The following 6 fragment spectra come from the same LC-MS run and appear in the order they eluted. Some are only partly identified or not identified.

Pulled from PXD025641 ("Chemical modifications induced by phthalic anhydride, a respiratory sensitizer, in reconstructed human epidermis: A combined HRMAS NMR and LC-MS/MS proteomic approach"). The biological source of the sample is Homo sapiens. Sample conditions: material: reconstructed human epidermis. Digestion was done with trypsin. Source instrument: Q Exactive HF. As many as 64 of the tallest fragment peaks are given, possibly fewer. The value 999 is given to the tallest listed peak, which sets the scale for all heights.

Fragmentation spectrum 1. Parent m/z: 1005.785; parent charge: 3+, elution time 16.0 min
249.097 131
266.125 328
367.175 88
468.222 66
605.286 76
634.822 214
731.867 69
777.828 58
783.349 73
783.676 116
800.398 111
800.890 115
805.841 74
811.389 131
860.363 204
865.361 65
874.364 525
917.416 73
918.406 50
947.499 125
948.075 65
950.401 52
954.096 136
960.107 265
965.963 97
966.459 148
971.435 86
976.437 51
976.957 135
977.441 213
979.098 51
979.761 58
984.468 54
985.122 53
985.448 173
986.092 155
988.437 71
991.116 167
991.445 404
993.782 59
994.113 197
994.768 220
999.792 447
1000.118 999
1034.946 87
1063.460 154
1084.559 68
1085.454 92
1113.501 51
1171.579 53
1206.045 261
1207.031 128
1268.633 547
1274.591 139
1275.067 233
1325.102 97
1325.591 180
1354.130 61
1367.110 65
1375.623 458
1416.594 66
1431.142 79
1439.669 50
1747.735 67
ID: HQTTHGQTGDTTEHGHPSHGQTIQTGSR + a sodium ion in place of a proton (+21.982 Da) (site open)
Assignment confidence: 90%
Species: Homo sapiens
Peak labels:
249.097 131 b2-NH3+
266.125 328 b2+
367.175 88 b3+
468.222 66 b4+
605.286 76 b5+
634.822 214 y12++
731.867 69 y14++
777.828 58 unassigned
783.349 73 unassigned
783.676 116 unassigned
800.398 111 y15++
800.890 115 unassigned
805.841 74 b15++
811.389 131 unassigned
860.363 204 unassigned
865.361 65 b16-H2O++
874.364 525 b16++
917.416 73 y17-H2O++
918.406 50 unassigned
947.499 125 y9+
948.075 65 unassigned
950.401 52 unassigned
954.096 136 unassigned
960.107 265 y27+++
965.963 97 unassigned
966.459 148 unassigned
971.435 86 unassigned
976.437 51 unassigned
976.957 135 y18++
977.441 213 unassigned
979.098 51 unassigned
979.761 58 unassigned
984.468 54 unassigned
985.122 53 unassigned
985.448 173 unassigned
986.092 155 unassigned
988.437 71 unassigned
991.116 167 unassigned
991.445 404 unassigned
993.782 59 unassigned
994.113 197 unassigned
994.768 220 unassigned
999.792 447 parent-H2O+++
1000.118 999 parent-NH3+++
1034.946 87 b19++
1063.460 154 b10+
1084.559 68 y10+
1085.454 92 unassigned
1113.501 51 y21++
1171.579 53 y11+
1206.045 261 y23++
1207.031 128 unassigned
1268.633 547 y12+
1274.591 139 y24++
1275.067 233 unassigned
1325.102 97 y25++
1325.591 180 unassigned
1354.130 61 unassigned
1367.110 65 y26-NH3++
1375.623 458 y26++
1416.594 66 b13+
1431.142 79 y27-NH3++
1439.669 50 y27++
1747.735 67 b16+

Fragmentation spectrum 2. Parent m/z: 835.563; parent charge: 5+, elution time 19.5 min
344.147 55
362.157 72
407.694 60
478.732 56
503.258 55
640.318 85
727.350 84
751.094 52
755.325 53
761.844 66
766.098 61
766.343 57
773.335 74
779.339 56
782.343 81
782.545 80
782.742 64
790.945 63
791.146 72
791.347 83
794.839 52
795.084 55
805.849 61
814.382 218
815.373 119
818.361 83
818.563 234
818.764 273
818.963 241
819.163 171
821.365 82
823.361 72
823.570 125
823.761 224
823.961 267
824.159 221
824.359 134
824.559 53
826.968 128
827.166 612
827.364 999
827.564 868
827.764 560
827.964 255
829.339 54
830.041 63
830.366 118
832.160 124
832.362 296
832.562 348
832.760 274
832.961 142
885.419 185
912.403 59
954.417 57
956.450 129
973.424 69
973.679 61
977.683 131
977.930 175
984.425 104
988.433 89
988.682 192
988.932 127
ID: SHHEDRAGHGHSAESSRQ[Deamidated]SGTHHAENSSGGQAASSHEQAR as its M+1 isotope
Assignment confidence: 25%
Next best: SHHEDRAGHGHSAESSRQSGTHHAEN[Deamidated]SSGGQAASSHEQAR as its M+1 isotope (prob. 15%); SHHEDRAGHGHSAESSRQSGTHHAENSSGGQAASSHEQAR as its M+2 isotope (prob. 15%); anything else (prob. 45%)
The 1 Da shift has two readings: isotope or deamidation.
Peak labels for the leading candidate:
344.147 55 b3-H2O+
362.157 72 b3+
407.694 60 y7++
478.732 56 y9++
503.258 55 y4+
640.318 85 y5+
727.350 84 y6+
751.094 52 unassigned
755.325 53 unassigned
761.844 66 unassigned
766.098 61 unassigned
766.343 57 unassigned
773.335 74 unassigned
779.339 56 unassigned
782.343 81 unassigned
782.545 80 unassigned
782.742 64 unassigned
790.945 63 unassigned
791.146 72 unassigned
791.347 83 unassigned
794.839 52 unassigned
795.084 55 unassigned
805.849 61 unassigned
814.382 218 y7+
815.373 119 unassigned
818.361 83 unassigned
818.563 234 unassigned
818.764 273 unassigned
818.963 241 unassigned
819.163 171 unassigned
821.365 82 unassigned
823.361 72 unassigned
823.570 125 unassigned
823.761 224 unassigned
823.961 267 unassigned
824.159 221 unassigned
824.359 134 unassigned
824.559 53 unassigned
826.968 128 unassigned
827.166 612 unassigned
827.364 999 unassigned
827.564 868 unassigned
827.764 560 unassigned
827.964 255 unassigned
829.339 54 unassigned
830.041 63 unassigned
830.366 118 unassigned
832.160 124 unassigned
832.362 296 unassigned
832.562 348 unassigned
832.760 274 unassigned
832.961 142 unassigned
885.419 185 y8+
912.403 59 y18++
954.417 57 unassigned
956.450 129 y9+
973.424 69 unassigned
973.679 61 unassigned
977.683 131 unassigned
977.930 175 unassigned
984.425 104 b18++
988.433 89 unassigned
988.682 192 unassigned
988.932 127 unassigned

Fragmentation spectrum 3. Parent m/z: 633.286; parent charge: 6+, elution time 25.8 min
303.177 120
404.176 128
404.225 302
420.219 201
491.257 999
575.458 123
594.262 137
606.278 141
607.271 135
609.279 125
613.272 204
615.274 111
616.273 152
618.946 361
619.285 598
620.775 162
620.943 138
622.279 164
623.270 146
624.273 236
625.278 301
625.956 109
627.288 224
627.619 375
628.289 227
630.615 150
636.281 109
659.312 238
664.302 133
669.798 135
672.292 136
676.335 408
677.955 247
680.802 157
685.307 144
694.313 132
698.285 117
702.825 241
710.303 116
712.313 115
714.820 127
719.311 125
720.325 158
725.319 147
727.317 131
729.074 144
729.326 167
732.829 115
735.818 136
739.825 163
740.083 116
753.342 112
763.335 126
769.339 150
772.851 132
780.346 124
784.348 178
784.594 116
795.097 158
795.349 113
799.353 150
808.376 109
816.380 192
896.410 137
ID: HGQSGSSGHGRQ[Deamidated]GTTHGQTGDTTRHAHYGYGQSTQR as its M+1 isotope
Assignment confidence: 20%
Next best: HGQSGSSGHGRQGTTHGQ[Deamidated]TGDTTRHAHYGYGQSTQR as its M+1 isotope (prob. 20%); HGQSGSSGHGRQGTTHGQTGDTTRHAHYGYGQSTQR as its M+2 isotope (prob. 15%); anything else (prob. 45%)
The 1 Da shift has two readings: isotope or deamidation.
Peak labels for the leading candidate:
303.177 120 y2+
404.176 128 unassigned
404.225 302 y3+
420.219 201 unassigned
491.257 999 y4+
575.458 123 unassigned
594.262 137 unassigned
606.278 141 unassigned
607.271 135 unassigned
609.279 125 unassigned
613.272 204 unassigned
615.274 111 unassigned
616.273 152 unassigned
618.946 361 unassigned
619.285 598 unassigned
620.775 162 unassigned
620.943 138 unassigned
622.279 164 unassigned
623.270 146 unassigned
624.273 236 unassigned
625.278 301 unassigned
625.956 109 unassigned
627.288 224 unassigned
627.619 375 unassigned
628.289 227 unassigned
630.615 150 unassigned
636.281 109 unassigned
659.312 238 y6-NH3+
664.302 133 unassigned
669.798 135 unassigned
672.292 136 unassigned
676.335 408 y6+
677.955 247 b21+++
680.802 157 unassigned
685.307 144 unassigned
694.313 132 y12-NH3++
698.285 117 b8+
702.825 241 y12++
710.303 116 b15-NH3++
712.313 115 unassigned
714.820 127 unassigned
719.311 125 unassigned
720.325 158 unassigned
725.319 147 unassigned
727.317 131 unassigned
729.074 144 unassigned
729.326 167 unassigned
732.829 115 unassigned
735.818 136 unassigned
739.825 163 unassigned
740.083 116 unassigned
753.342 112 unassigned
763.335 126 unassigned
769.339 150 unassigned
772.851 132 unassigned
780.346 124 unassigned
784.348 178 unassigned
784.594 116 unassigned
795.097 158 unassigned
795.349 113 unassigned
799.353 150 unassigned
808.376 109 unassigned
816.380 192 unassigned
896.410 137 unassigned

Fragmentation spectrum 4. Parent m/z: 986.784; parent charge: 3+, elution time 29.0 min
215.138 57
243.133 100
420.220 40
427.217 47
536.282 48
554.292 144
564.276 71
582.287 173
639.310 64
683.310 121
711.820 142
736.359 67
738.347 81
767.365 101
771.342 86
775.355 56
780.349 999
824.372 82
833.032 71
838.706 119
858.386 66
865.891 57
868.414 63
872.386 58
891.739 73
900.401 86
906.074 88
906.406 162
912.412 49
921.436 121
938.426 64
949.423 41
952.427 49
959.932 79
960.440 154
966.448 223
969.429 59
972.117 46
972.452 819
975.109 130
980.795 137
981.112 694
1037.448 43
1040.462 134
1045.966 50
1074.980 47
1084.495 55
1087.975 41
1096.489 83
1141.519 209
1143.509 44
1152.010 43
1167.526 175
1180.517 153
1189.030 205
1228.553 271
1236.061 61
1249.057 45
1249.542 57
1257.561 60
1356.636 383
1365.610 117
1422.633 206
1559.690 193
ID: LETTHGQTGDTTR[Deamidated]HGHSGYGQSTQTGSR
Assignment confidence: 90%
Species: Homo sapiens | Residues the ladder does not order: L1-E2, G9-D10, T12-R13, S17-G18, G20-Q21, S22-Q24, T25-R28
Peak labels:
215.138 57 a2+
243.133 100 b2+
420.220 40 y4+
427.217 47 b4-H2O+
536.282 48 unassigned
554.292 144 a5+
564.276 71 b5-H2O+
582.287 173 b5+
639.310 64 b6+
683.310 121 y13++
711.820 142 y14++
736.359 67 y7+
738.347 81 unassigned
767.365 101 b7+
771.342 86 y15-H2O++
775.355 56 unassigned
780.349 999 y15++
824.372 82 unassigned
833.032 71 unassigned
838.706 119 unassigned
858.386 66 unassigned
865.891 57 b16++
868.414 63 b8+
872.386 58 y25+++
891.739 73 unassigned
900.401 86 b17-H2O++
906.074 88 y26+++
906.406 162 y26+++ isotope
912.412 49 unassigned
921.436 121 y9+
938.426 64 unassigned
949.423 41 unassigned
952.427 49 unassigned
959.932 79 y18++
960.440 154 y18++ isotope
966.448 223 unassigned
969.429 59 unassigned
972.117 46 unassigned
972.452 819 unassigned
975.109 130 unassigned
980.795 137 unassigned
981.112 694 parent-NH3+++
1037.448 43 y20-NH3++
1040.462 134 b10+
1045.966 50 y20++
1074.980 47 unassigned
1084.495 55 y10+
1087.975 41 y21-NH3++
1096.489 83 y21++
1141.519 209 b11+
1143.509 44 unassigned
1152.010 43 y22-NH3++
1167.526 175 unassigned
1180.517 153 y23-NH3++
1189.030 205 y23++
1228.553 271 y12+
1236.061 61 unassigned
1249.057 45 y24-NH3++
1249.542 57 unassigned
1257.561 60 y24++
1356.636 383 unassigned
1365.610 117 y13+
1422.633 206 y14+
1559.690 193 y15+

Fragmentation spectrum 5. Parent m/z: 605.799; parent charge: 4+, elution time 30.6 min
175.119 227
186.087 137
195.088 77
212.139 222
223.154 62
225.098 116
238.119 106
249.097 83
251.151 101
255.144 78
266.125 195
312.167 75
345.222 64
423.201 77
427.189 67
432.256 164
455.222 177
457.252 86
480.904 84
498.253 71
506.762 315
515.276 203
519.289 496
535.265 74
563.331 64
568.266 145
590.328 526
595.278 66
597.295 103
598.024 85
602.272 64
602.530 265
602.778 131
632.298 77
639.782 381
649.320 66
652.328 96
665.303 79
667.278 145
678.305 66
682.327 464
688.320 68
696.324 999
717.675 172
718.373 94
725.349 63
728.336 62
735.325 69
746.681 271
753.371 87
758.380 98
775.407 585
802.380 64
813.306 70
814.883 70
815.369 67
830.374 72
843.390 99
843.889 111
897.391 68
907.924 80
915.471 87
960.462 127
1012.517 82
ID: HQQSADSSRHSGIPRGQ[Deamidated]ASSAVR
Assignment confidence: 90%
Species: Homo sapiens | Residues the ladder does not order: H1-Q2, Q3-D6, S7-G12, P14-Q17, A21-V22
Peak labels:
175.119 227 y1+
186.087 137 unassigned
195.088 77 unassigned
212.139 222 unassigned
223.154 62 unassigned
225.098 116 int(HS)
238.119 106 unassigned
249.097 83 b2-NH3+
251.151 101 unassigned
255.144 78 unassigned
266.125 195 b2+
312.167 75 unassigned
345.222 64 y3+
423.201 77 unassigned
427.189 67 unassigned
432.256 164 y4+
455.222 177 unassigned
457.252 86 unassigned
480.904 84 unassigned
498.253 71 unassigned
506.762 315 y10-NH3++
515.276 203 y10++
519.289 496 y5+
535.265 74 unassigned
563.331 64 unassigned
568.266 145 unassigned
590.328 526 y6+
595.278 66 unassigned
597.295 103 unassigned
598.024 85 unassigned
602.272 64 b11-H2O++
602.530 265 unassigned
602.778 131 unassigned
632.298 77 unassigned
639.782 381 b12++
649.320 66 unassigned
652.328 96 unassigned
665.303 79 unassigned
667.278 145 b6+
678.305 66 unassigned
682.327 464 unassigned
688.320 68 unassigned
696.324 999 b13++
717.675 172 unassigned
718.373 94 unassigned
725.349 63 unassigned
728.336 62 unassigned
735.325 69 unassigned
746.681 271 unassigned
753.371 87 unassigned
758.380 98 y8-H2O+
775.407 585 unassigned
802.380 64 unassigned
813.306 70 unassigned
814.883 70 unassigned
815.369 67 unassigned
830.374 72 unassigned
843.390 99 unassigned
843.889 111 unassigned
897.391 68 unassigned
907.924 80 unassigned
915.471 87 y9-NH3+
960.462 127 unassigned
1012.517 82 y10-NH3+

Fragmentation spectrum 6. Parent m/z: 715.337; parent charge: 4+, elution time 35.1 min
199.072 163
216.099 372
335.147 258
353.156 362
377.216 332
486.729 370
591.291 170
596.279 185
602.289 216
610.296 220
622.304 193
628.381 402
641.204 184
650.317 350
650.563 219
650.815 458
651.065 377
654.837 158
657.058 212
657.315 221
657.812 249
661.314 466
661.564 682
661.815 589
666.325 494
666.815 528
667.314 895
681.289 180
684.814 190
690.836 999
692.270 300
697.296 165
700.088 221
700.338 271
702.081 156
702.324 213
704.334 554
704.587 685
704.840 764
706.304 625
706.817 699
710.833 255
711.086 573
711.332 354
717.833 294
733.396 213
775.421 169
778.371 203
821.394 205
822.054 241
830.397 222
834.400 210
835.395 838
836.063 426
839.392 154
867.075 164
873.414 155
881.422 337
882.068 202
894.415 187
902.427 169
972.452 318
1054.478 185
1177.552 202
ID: SQHGESESIVHERHGTIHGQTGDTTR as its M+2 isotope
Assignment confidence: 90%
Species: Homo sapiens | Residues the ladder does not order: S1-Q2, G4-V10, E12-R13, G15-I17, T21-D23, T24-R26
Peak labels:
199.072 163 b2-NH3+
216.099 372 b2+
335.147 258 b3-H2O+
353.156 362 b3+
377.216 332 y3+
486.729 370 y9++
591.291 170 unassigned
596.279 185 b11++
602.289 216 unassigned
610.296 220 unassigned
622.304 193 y12++
628.381 402 unassigned
641.204 184 unassigned
650.317 350 y6+
650.563 219 unassigned
650.815 458 unassigned
651.065 377 unassigned
654.837 158 unassigned
657.058 212 unassigned
657.315 221 unassigned
657.812 249 unassigned
661.314 466 unassigned
661.564 682 unassigned
661.815 589 unassigned
666.325 494 unassigned
666.815 528 unassigned
667.314 895 unassigned
681.289 180 unassigned
684.814 190 unassigned
690.836 999 y13++
692.270 300 unassigned
697.296 165 unassigned
700.088 221 unassigned
700.338 271 unassigned
702.081 156 unassigned
702.324 213 unassigned
704.334 554 unassigned
704.587 685 unassigned
704.840 764 unassigned
706.304 625 unassigned
706.817 699 unassigned
710.833 255 unassigned
711.086 573 unassigned
711.332 354 unassigned
717.833 294 unassigned
733.396 213 unassigned
775.421 169 unassigned
778.371 203 y7+
821.394 205 unassigned
822.054 241 unassigned
830.397 222 unassigned
834.400 210 unassigned
835.395 838 y8+
836.063 426 unassigned
839.392 154 unassigned
867.075 164 unassigned
873.414 155 unassigned
881.422 337 unassigned
882.068 202 unassigned
894.415 187 unassigned
902.427 169 unassigned
972.452 318 y9+
1054.478 185 b10+
1177.552 202 unassigned